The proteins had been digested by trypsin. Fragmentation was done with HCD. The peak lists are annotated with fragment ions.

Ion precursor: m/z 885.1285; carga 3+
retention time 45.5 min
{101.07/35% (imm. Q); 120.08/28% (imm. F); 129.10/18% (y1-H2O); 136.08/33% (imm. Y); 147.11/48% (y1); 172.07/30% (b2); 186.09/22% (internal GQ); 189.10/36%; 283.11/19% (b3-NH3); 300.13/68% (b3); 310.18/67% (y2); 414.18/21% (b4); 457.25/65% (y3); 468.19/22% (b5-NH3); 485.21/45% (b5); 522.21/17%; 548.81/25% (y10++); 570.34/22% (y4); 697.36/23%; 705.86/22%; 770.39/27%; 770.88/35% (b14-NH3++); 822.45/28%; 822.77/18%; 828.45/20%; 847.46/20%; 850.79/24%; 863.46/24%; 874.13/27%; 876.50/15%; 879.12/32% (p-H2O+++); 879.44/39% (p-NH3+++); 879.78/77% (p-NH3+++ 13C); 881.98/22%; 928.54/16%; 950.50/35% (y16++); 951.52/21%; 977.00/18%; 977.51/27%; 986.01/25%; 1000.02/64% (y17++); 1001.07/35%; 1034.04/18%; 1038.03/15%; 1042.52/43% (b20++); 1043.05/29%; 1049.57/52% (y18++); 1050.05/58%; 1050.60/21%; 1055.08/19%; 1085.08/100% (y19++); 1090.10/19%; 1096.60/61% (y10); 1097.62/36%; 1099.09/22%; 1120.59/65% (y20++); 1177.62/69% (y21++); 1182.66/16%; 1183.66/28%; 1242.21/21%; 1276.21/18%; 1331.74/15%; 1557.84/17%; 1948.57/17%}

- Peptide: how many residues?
  Residues: 24.

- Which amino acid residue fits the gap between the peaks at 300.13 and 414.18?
  The gap comes to 114.05. The residue that fits is asparagine (N), residue mass 114.04.

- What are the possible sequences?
  NGQNAAVVHRFESFPAGSTLIFYK - good

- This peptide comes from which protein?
  Torsin-1A-interacting protein 1 (TOR1AIP1, Q5JTV8), residues 471 to 494.